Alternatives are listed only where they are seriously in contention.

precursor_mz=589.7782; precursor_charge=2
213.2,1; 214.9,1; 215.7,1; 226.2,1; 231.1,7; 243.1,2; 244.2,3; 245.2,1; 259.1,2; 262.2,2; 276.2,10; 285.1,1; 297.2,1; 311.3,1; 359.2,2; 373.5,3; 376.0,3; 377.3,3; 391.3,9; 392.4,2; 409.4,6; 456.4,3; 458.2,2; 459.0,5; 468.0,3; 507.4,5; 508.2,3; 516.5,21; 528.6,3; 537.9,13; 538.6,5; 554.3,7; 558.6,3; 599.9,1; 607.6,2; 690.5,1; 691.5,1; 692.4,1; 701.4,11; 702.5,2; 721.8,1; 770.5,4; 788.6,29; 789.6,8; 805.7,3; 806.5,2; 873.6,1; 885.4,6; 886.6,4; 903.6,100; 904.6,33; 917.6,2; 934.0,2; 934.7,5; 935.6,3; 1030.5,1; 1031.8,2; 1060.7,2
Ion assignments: 262.2 y2, 276.2 b2, 373.5 b3-H2O, 391.3 b3, 409.4 y3, 516.5 y8(2+), 607.6 b5, 701.4 y5, 702.5 y5 13C, 788.6 y6, 789.6 y6 13C, 903.6 y7, 904.6 y7 13C, 917.6 b7, 1031.8 y8
Possible peptides:
#1 FKDSEYFSR (confidence 0.99)
Modified residues: none
Molecular formula: C54H75N13O17
Calculated monoisotopic mass: 1177.5404 Da
Mass error: +1.2 ppm
Explained intensity: 66%
Bond coverage: 7 of 8
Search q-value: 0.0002
Order not fixed by the main ion series: S8-R9

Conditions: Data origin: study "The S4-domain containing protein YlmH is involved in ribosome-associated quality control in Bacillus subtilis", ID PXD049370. Sample from Bacillus subtilis subsp. subtilis str. 168. Protease for the digest: trypsin. The instrument in this experiment was Q Exactive Plus. Expect fragment mass errors of up to 0.5 m/z.